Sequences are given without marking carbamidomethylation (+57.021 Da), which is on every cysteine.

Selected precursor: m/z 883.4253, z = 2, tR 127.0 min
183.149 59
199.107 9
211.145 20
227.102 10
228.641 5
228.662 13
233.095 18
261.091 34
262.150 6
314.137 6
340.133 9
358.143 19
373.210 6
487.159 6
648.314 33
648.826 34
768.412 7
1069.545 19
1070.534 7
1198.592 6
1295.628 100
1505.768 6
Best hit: EMPIPESVDMYLVSR
Estimated confidence: 99%
Mods: none
Calculated mass: 1764.8426 Da
Mass error: -3.7 ppm
Intensity explained: 84%
Bond coverage: 7 of 14
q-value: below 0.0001
Peak labels:
ion	m/z
int PI-28	183.149
int PE-28	199.107
int PI	211.145
int PE	227.102
a2	233.095
b2	261.091
y2	262.150
int PES	314.137
b3-18	340.133
b3	358.143
y11^2+	648.314
y6	768.412
y9	1069.545
y10	1198.592
y11	1295.628
y13	1505.768

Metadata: The origin of the sample is Caenorhabditis elegans. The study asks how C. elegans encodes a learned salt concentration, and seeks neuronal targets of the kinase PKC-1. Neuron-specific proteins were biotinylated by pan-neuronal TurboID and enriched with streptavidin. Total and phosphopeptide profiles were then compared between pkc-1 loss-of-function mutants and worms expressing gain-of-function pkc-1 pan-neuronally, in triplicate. Recorded for this sample: material: whole animals, neuronal proteins labelled by TurboID; genotype: pan-neuronal pkc-1(A160E) gain of function; pan-neuronal TurboID; time: young adult; extract: streptavidin-enriched proteins, total peptides. Proteolytic enzyme: trypsin. Recorded with HCD fragmentation (instrument: Q Exactive HF).